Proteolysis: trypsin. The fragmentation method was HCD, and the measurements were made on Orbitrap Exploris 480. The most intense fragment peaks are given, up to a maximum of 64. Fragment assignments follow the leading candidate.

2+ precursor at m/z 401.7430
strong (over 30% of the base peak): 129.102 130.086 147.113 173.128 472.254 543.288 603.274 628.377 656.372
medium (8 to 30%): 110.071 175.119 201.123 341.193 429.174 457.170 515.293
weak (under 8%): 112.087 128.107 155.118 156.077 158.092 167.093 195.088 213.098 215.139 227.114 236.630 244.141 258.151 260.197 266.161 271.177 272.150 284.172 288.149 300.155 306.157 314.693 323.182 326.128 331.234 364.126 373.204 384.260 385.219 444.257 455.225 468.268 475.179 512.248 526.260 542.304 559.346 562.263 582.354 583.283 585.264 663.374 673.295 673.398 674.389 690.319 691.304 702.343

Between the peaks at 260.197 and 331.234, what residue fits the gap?
The residue matching the gap of 71.037 is alanine (A), residue mass 71.037.

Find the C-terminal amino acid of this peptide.
K (lysine).

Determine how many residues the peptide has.
Peptide length = 7 residues.

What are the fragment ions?
  147.113 y1 +K
  260.197 y2 +I
  331.234 y3 +A
  559.346 y5 +VE
  244.141 b2 +SR
  472.254 b4 +VE
  236.630 b4^2+
  543.288 b5 +A
  272.150 b5^2+
  656.372 b6 +I
  129.102 y1-H2O
  130.086 y1-NH3
  227.114 b2-NH3
  455.225 b4-NH3
  526.260 b5-NH3
  444.257 a4
  515.293 a5
  628.377 a6
  300.155 int(VEA)
  385.219 int(RVE)
  112.087 immonium R-NH3

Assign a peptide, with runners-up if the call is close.
SRVEAIK
Probability: 85%
Other possibilities: none close

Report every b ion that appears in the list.
b2, b4, b5 and b6.

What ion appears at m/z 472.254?
The annotation at m/z 472.254 is b4, which stands for the first 4 residues (SRVE), charge 1+.

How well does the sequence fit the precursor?
From the calculated m/z, 401.7427, an error of +0.7 ppm follows.

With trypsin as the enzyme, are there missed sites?
Yes, 1: after R2.